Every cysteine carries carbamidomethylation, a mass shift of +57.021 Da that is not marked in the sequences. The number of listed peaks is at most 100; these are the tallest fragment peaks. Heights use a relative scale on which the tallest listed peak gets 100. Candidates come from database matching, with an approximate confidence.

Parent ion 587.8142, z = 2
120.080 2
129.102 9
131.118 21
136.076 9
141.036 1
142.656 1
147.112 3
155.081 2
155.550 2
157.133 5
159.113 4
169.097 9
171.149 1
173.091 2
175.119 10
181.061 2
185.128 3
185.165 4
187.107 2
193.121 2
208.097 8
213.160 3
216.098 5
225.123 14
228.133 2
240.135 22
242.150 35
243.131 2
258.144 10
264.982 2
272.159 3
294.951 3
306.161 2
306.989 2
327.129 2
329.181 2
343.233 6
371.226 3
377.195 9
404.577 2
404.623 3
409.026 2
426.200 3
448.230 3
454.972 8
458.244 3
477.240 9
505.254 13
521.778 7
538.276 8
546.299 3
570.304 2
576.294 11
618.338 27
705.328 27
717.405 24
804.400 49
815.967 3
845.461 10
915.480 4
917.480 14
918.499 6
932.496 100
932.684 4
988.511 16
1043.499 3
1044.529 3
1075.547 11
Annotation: 175.12 (y1) | 306.16 (y2) | 377.20 (y3) | 505.25 (y4) | 618.34 (y5) | 717.41 (y6) | 845.46 (y7) | 932.50 (y8) | 242.15 (b2) | 329.18 (b3) | 458.24 (y8-NH3(2+)) | 521.78 (y9-H2O(2+)) | 225.12 (b2-NH3) | 185.17 (int(VL-CO)) | 213.16 (int(VL)) | 216.10 (int(QS)) | 228.13 (int(QV))
Assignment: LQSQVLQAMR with an M+1 precursor
Reliability: probable, 85%
Theoretical neutral mass: 1172.6336 Da; Bond coverage: 8 of 9; Protein match: NADH dehydrogenase [ubiquinone] 1 alpha subcomplex assembly factor 3 (NDUFAF3, Q9BU61); Location: 126-135; Taxon: Homo sapiens
Probable co-eluting peptide: VSAIVEQSWR, charge 2, m/z 587.81; its peaks: 187.11 (b2) | 258.14 (b3) | 371.23 (b4) | 448.23 (y3) | 705.33 (y5) | 804.40 (y6) | 917.48 (y7) | 1075.55 (y9)

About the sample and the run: The specimen is from Homo sapiens. Protein digestion was performed with trypsin. Fragmentation by HCD.